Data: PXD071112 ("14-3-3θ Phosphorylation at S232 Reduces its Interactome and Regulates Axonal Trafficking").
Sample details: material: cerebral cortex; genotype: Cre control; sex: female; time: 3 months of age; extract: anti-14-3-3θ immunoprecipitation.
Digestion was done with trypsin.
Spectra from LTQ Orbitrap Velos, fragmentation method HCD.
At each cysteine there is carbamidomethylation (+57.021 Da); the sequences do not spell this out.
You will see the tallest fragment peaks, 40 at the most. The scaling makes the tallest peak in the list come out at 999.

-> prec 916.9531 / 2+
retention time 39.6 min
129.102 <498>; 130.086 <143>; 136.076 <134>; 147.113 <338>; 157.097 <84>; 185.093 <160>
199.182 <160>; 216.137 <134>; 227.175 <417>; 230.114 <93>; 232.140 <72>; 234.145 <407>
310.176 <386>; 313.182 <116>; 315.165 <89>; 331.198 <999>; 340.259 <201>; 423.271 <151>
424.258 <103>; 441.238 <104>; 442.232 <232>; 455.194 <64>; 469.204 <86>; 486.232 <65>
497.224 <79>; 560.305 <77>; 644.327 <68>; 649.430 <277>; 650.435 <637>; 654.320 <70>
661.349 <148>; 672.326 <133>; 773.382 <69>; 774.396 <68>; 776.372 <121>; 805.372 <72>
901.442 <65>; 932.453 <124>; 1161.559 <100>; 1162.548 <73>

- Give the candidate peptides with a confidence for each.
  KADGNSVTQGVDTTQPSK, 0.99

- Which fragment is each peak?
  * 129.102 = y1-H2O
* 130.086 = y1-NH3
* 147.113 = y1
* 157.097 = internal-GV
* 185.093 = internal-PS
* 216.137 = y2-H2O
* 230.114 = internal-TQ
* 234.145 = y2
* 313.182 = y3-H2O
* 315.165 = b3
* 331.198 = y3
* 441.238 = y4-H2O
* 442.232 = y4-NH3
* 469.204 = b5-NH3
* 486.232 = b5
* 560.305 = y5
* 644.327 = y6-NH3
* 654.320 = b7-H2O
* 661.349 = y6
* 672.326 = b7
* 773.382 = b8
* 776.372 = y7
* 901.442 = b9
* 932.453 = y9
* 1161.559 = y11

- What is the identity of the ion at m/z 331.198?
  Assignment for m/z 331.198: y3, i.e. the last 3 residues (PSK), charge 1+.

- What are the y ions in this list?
  y1, y2, y3, y5, y6, y7, y9 and y11.

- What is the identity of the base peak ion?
  Ion: y3. m/z: 331.198. Corresponds to the last 3 residues (PSK), charge 1+.

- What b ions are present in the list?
  b3, b5, b7, b8 and b9.